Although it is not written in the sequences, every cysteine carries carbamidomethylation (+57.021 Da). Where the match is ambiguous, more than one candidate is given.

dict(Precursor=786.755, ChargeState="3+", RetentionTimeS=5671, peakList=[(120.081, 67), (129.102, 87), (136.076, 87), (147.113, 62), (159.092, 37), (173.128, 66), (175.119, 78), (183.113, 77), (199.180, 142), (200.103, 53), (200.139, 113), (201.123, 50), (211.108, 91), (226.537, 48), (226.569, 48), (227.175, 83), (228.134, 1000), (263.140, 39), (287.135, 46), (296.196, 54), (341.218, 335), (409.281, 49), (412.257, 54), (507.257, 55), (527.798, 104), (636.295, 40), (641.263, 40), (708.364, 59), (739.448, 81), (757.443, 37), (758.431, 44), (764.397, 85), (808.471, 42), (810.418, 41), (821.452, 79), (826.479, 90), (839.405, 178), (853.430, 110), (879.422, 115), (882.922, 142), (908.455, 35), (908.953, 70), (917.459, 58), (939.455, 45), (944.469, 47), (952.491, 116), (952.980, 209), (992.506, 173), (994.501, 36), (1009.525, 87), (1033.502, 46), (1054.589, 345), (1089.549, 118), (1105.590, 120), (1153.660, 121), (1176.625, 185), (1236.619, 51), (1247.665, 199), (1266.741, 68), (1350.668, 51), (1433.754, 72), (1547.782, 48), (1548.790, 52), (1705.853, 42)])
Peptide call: LNIIAQSANWAAILDKETCVK (confidence 99%)
Modifications: only the fixed ones | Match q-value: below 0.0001 | Source protein: ABC-type dipeptide transport system, periplasmic component (Ferpe_0761, H9UBI5) | Location: 203-223 | Species: Fervidobacterium pennivorans | Cleavage: one end was not made by the enzyme
Explained peaks: y(1) +K at 147.11; y(4) +TCV at 507.26; y(5) +E at 636.30; y(6) +K at 764.40; y(7) +D at 879.42; y(8) +L at 992.51; y(9) +I at 1105.59; y(10) +A at 1176.63; y(11) +A at 1247.67; y(12) +W at 1433.75; y(13) +N at 1547.78; y(15) +SA at 1705.85; y(15) 2+ at 853.43; y(16) 2+ +Q at 917.46; y(17) 2+ +A at 952.98; y(18) 2+ +I at 1009.53; b(2) +LN at 228.13; b(3) +I at 341.22; y(1)-H2O at 129.10; y(12)-H2O 2+ at 708.36; y(16)-H2O 2+ at 908.46; y(16)-NH3 2+ at 908.95; y(17)-NH3 2+ at 944.47; b(2)-NH3 at 211.11; a(2) at 200.14; internal II-CO at 199.18; internal AQ at 200.10; internal II at 227.18; internal AQS at 287.14; internal NIIA at 412.26; immonium W at 159.09; y(13) 13C at 1548.79

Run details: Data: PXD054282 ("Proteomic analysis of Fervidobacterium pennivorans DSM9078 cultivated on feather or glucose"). Organism: Fervidobacterium pennivorans DSM 9078. Recorded for this sample: strain: DSM 9078; genome: CP003260. Proteins were proteolysed with trypsin. The instrument was Orbitrap Exploris 480.